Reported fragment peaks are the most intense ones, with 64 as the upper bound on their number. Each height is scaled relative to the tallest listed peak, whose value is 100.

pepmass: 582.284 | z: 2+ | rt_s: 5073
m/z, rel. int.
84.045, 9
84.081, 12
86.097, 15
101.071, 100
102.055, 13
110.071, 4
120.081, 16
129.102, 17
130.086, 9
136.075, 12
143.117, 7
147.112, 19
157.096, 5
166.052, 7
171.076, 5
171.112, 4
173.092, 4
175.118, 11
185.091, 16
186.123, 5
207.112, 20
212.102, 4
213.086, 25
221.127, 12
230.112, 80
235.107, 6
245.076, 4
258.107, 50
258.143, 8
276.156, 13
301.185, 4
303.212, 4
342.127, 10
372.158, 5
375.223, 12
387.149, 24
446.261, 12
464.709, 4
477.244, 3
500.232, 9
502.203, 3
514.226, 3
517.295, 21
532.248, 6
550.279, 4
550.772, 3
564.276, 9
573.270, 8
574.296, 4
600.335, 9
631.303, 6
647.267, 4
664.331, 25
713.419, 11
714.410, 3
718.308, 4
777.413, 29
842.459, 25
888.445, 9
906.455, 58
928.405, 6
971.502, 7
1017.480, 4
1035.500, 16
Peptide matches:
1. (+57.02)-AEELM(+15.99)AAVEK [likely]
Measured neutral mass: 1162.553 Da
Matched peaks: 84.045 is Imm-E-H2O; 84.081 is Imm-K-NH3; 86.097 is Imm-L/I; 101.071 is a1; 102.055 is Imm-E; 129.102 is y1-H2O; 130.086 is y1-NH3; 143.117 is int(AV-CO); 147.112 is y1; 171.112 is int(AV); 230.112 is a2; 258.107 is b2; 258.143 is y2-H2O; 276.156 is y2; 375.223 is y3; 387.149 is b3; 446.261 is y4; 500.232 is b4; 517.295 is y5; 550.279 is prec-CH4SO 2+; 600.335 is y6-CH4SO; 647.267 is b5; 664.331 is y6; 713.419 is y7-CH4SO; 718.308 is b6; 777.413 is y7; 842.459 is y8-CH4SO; 888.445 is y8-H2O; 906.455 is y8; 971.502 is y9-CH4SO; 1017.480 is y9-H2O; 1035.500 is y9

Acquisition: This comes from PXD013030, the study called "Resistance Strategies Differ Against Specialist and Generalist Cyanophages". The sample: organism: Synechococcus; treatment: cyanophage infection. For digestion, trypsin was used. Instrument: Q Exactive; fragmentation: HCD.